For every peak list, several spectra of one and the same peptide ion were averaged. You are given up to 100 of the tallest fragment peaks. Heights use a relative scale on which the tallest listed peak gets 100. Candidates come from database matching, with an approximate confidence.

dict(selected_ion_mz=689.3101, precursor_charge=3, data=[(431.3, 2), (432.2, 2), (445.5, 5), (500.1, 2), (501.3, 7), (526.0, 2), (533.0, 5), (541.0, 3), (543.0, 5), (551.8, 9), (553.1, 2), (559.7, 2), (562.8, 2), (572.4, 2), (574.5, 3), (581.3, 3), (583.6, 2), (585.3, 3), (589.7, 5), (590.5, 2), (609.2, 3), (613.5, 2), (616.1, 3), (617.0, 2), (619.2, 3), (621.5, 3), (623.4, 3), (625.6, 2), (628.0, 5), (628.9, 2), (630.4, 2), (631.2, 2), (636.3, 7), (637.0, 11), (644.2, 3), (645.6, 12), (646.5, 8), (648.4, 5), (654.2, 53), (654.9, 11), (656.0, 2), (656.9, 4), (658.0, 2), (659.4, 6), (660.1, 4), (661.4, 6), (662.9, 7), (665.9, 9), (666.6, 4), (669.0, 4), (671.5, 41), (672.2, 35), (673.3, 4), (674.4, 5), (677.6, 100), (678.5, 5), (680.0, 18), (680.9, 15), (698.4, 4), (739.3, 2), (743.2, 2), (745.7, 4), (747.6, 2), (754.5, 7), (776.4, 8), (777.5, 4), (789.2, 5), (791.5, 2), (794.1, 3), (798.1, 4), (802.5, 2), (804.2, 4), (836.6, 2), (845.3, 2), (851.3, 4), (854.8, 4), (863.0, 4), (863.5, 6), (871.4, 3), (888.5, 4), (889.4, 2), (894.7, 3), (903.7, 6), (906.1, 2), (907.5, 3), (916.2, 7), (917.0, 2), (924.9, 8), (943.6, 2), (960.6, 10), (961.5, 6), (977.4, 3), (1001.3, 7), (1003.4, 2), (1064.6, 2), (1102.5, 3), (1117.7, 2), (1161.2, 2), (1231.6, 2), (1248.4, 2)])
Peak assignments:
661.4 y6
776.4 y7 +D
863.5 y8 +S
977.4 y9 +N
654.2 y12^2+ +ENS
672.2 b6
888.5 b8 +SE
924.9 b17^2+
637.0 b12-H2O^2+
645.6 y12-H2O^2+ or b12^2+
673.3 b6 13C
777.5 y7 13C
889.4 b8 13C
Proposed peptide: EIDNSLSENSNSDSENLAK (confidence 99%)
Chemical formula: C81H132N24O39 | Share of listed intensity explained: 24% | Backbone bonds with an ion: 8 of 18 | Protein's organism: Schizosaccharomyces pombe | Order not shown by the fragments: E1-L6, N9-S10, S14-L17, A18-K19

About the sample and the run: Taxon: Schizosaccharomyces pombe. Fragmentation method: CID. Fragment tolerance: 0.5 m/z.